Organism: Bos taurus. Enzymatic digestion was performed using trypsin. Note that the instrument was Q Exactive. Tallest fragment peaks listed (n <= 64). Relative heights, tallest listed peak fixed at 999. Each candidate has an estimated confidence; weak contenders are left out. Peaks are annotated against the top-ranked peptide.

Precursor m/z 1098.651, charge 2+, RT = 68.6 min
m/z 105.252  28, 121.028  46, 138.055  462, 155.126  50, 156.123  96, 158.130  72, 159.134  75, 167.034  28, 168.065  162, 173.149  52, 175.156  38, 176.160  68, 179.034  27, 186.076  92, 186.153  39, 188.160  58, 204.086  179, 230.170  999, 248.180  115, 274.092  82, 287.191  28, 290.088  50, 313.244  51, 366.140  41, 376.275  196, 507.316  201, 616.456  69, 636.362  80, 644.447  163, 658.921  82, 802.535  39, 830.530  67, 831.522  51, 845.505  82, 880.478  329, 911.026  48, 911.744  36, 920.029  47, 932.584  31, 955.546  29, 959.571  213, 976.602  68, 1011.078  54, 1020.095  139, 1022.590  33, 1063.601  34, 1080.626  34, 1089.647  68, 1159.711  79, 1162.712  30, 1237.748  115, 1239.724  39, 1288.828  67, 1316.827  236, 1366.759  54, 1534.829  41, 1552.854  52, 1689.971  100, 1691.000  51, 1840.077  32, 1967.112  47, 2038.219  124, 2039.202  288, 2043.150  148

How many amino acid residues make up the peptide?
10 residues.

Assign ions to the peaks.
230.17	intact tag
287.19	b1
376.28	y1
507.32	y2
616.46	a2
636.36	y3
644.45	b2
658.92	b5++
802.54	a3
830.53	b3
845.51	b8++
880.48	y5
911.03	b9++
955.55	y9++
959.57	b4
1089.65	precursor-H2O++
1237.75	y6
1288.83	a5
1316.83	b5
1366.76	y7
1534.83	y8-H2O
1552.85	y8
1689.97	b8

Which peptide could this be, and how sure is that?
- (+229.16)-GK(+229.16)WEK(+229.16)PFEMK(+229.16) (0.99)

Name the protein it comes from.
Alpha-1-antiproteinase (SERPINA1, P34955), residues 214 to 223.

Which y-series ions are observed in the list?
y1, y2, y3, y5, y6, y7, y8 and y9.

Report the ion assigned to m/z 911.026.
mz=911.026; ion=b9++; description=the first 9 residues (GKWEKPFEM), charge 2+

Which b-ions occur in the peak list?
b1, b2, b3, b4, b5, b8 and b9.